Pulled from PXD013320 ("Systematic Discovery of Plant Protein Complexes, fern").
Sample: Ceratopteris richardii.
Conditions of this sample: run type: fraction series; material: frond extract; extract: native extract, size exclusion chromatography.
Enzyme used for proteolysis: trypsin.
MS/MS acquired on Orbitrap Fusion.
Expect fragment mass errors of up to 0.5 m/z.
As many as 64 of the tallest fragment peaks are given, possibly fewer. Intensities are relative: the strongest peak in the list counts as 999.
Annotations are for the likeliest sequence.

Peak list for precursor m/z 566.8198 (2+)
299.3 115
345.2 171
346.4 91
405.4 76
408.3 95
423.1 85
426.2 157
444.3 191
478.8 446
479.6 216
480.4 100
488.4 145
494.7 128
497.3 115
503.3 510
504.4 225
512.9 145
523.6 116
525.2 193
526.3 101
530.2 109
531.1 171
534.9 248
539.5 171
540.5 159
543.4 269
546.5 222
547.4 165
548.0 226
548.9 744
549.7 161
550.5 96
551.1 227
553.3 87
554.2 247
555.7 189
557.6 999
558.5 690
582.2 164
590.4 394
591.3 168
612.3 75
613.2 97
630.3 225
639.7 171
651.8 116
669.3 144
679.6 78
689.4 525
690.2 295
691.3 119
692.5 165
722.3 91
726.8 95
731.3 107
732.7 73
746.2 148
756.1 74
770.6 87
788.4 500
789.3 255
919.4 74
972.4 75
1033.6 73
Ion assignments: y(5) at 503.3, y(6) +S at 590.4, y(7) +V at 689.4, y(8) +V at 788.4, b(6) at 543.4, b(7) +S at 630.3, y(10)-H2O^2 at 478.8, b(5)-H2O at 426.2, b(6)-H2O at 525.2, b(7)-H2O at 612.3, b(8)-H2O at 669.3, b(4) or y(3) at 345.2, b(5) or y(9)^2 at 444.3, precursor-H2O^2 at 557.6, y(5) 13C at 504.4, y(6) 13C at 591.3, y(7) 13C at 690.2, y(8) 13C at 789.3
Likeliest peptide: ASSVVVSGTGIR (confident)
Elemental formula: C47H85N15O17 | Explained intensity: 44% | Bond coverage: 4 of 11 | Measured neutral mass: 1131.625 Da